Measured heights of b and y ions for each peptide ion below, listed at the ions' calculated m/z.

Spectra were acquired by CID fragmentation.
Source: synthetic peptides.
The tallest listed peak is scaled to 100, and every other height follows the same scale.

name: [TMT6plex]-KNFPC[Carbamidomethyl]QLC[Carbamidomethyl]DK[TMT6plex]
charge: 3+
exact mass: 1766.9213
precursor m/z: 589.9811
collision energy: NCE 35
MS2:
moz:326.170, i:5, assignment:y3++
moz:358.265, i:2, assignment:b1
moz:358.718, i:1, assignment:b4++
moz:376.276, i:18, assignment:y1
moz:382.712, i:7, assignment:y4++
moz:438.734, i:7, assignment:b5++
moz:446.742, i:6, assignment:y5++
moz:472.308, i:11, assignment:b2
moz:491.303, i:27, assignment:y2
moz:502.763, i:24, assignment:b6++
moz:526.757, i:6, assignment:y6++
moz:559.305, i:100, assignment:b7++
moz:575.283, i:92, assignment:y7++
moz:619.377, i:46, assignment:b3
moz:639.320, i:30, assignment:b8++
moz:648.818, i:16, assignment:y8++
moz:651.333, i:58, assignment:y3
moz:696.834, i:17, assignment:b9++
moz:705.839, i:3, assignment:y9++
moz:716.429, i:1, assignment:b4
moz:764.417, i:15, assignment:y4
moz:876.460, i:5, assignment:b5
moz:892.476, i:6, assignment:y5
moz:1004.518, i:6, assignment:b6
moz:1052.507, i:2, assignment:y6
moz:1117.603, i:2, assignment:b7

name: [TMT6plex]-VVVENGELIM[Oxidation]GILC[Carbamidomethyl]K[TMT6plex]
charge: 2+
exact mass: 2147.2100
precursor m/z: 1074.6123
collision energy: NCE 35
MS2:
moz:329.239, i:16, assignment:b1
moz:376.276, i:33, assignment:y1
moz:428.307, i:40, assignment:b2
moz:527.375, i:35, assignment:b3
moz:536.306, i:37, assignment:y2
moz:540.311, i:1, assignment:y7++
moz:649.390, i:56, assignment:y3
moz:656.418, i:55, assignment:b4
moz:661.375, i:4, assignment:y9++
moz:689.885, i:3, assignment:y10++
moz:746.907, i:4, assignment:y11++
moz:762.474, i:12, assignment:y4
moz:770.461, i:40, assignment:b5
moz:811.428, i:5, assignment:y12++
moz:819.496, i:61, assignment:y5
moz:827.482, i:23, assignment:b6
moz:860.962, i:12, assignment:y13++
moz:910.497, i:4, assignment:y14++
moz:956.525, i:100, assignment:b7
moz:966.531, i:57, assignment:y6
moz:1079.615, i:5, assignment:y7
moz:1182.693, i:83, assignment:b9
moz:1192.699, i:27, assignment:y8
moz:1321.742, i:7, assignment:y9
moz:1329.729, i:23, assignment:b10
moz:1378.764, i:31, assignment:y10
moz:1386.750, i:8, assignment:b11
moz:1492.807, i:24, assignment:y11
moz:1499.834, i:19, assignment:b12
moz:1612.918, i:11, assignment:b13
moz:1621.849, i:23, assignment:y12
moz:1720.917, i:16, assignment:y13
moz:1772.949, i:9, assignment:b14
moz:1819.986, i:13, assignment:y14

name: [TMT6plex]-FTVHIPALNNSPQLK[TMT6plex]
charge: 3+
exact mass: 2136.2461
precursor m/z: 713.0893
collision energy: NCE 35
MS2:
moz:357.710, i:1, assignment:b4++
moz:357.739, i:30, assignment:y4++
moz:376.276, i:39, assignment:y1
moz:377.239, i:9, assignment:b1
moz:401.255, i:3, assignment:y5++
moz:414.252, i:11, assignment:b5++
moz:458.277, i:12, assignment:y6++
moz:462.779, i:4, assignment:b6++
moz:478.286, i:5, assignment:b2
moz:489.360, i:27, assignment:y2
moz:498.297, i:16, assignment:b7++
moz:515.298, i:2, assignment:y7++
moz:554.839, i:18, assignment:b8++
moz:571.840, i:3, assignment:y8++
moz:577.355, i:25, assignment:b3
moz:607.359, i:2, assignment:y9++
moz:611.861, i:21, assignment:b9++
moz:617.418, i:8, assignment:y3
moz:655.885, i:79, assignment:y10++
moz:668.882, i:38, assignment:b10++
moz:714.471, i:4, assignment:y4
moz:760.925, i:12, assignment:b12++
moz:801.503, i:21, assignment:y5
moz:824.954, i:14, assignment:b13++
moz:827.498, i:100, assignment:b5
moz:830.491, i:2, assignment:y13++
moz:881.015, i:18, assignment:y14++
moz:915.546, i:17, assignment:y6
moz:924.550, i:1, assignment:b6
moz:995.588, i:3, assignment:b7
moz:1029.589, i:15, assignment:y7
moz:1108.672, i:4, assignment:b8
moz:1142.673, i:4, assignment:y8
moz:1213.710, i:2, assignment:y9
moz:1222.715, i:2, assignment:b9
moz:1310.763, i:7, assignment:y10
moz:1336.757, i:2, assignment:b10
moz:1423.847, i:3, assignment:y11

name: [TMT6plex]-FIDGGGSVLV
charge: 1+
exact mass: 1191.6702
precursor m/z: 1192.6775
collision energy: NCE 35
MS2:
moz:377.239, i:8, assignment:b1
moz:490.323, i:16, assignment:b2
moz:605.350, i:100, assignment:b3
moz:662.371, i:4, assignment:b4
moz:719.393, i:3, assignment:b5
moz:776.414, i:5, assignment:b6
moz:816.446, i:4, assignment:y9
moz:863.446, i:13, assignment:b7
moz:962.514, i:30, assignment:b8
moz:1075.599, i:61, assignment:b9

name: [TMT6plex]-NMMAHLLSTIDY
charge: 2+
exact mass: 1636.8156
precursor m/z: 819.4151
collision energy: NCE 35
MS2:
moz:410.192, i:1, assignment:y3
moz:464.241, i:53, assignment:b6++
moz:475.254, i:3, assignment:b2
moz:511.240, i:1, assignment:y4
moz:520.783, i:44, assignment:b7++
moz:564.299, i:14, assignment:b8++
moz:598.272, i:4, assignment:y5
moz:606.294, i:57, assignment:b3
moz:614.823, i:5, assignment:b9++
moz:671.365, i:2, assignment:b10++
moz:677.331, i:27, assignment:b4
moz:711.356, i:6, assignment:y6
moz:728.878, i:100, assignment:b11++
moz:927.474, i:18, assignment:b6
moz:961.499, i:3, assignment:y8
moz:1032.536, i:1, assignment:y9
moz:1040.558, i:20, assignment:b7
moz:1127.590, i:3, assignment:b8
moz:1163.577, i:1, assignment:y10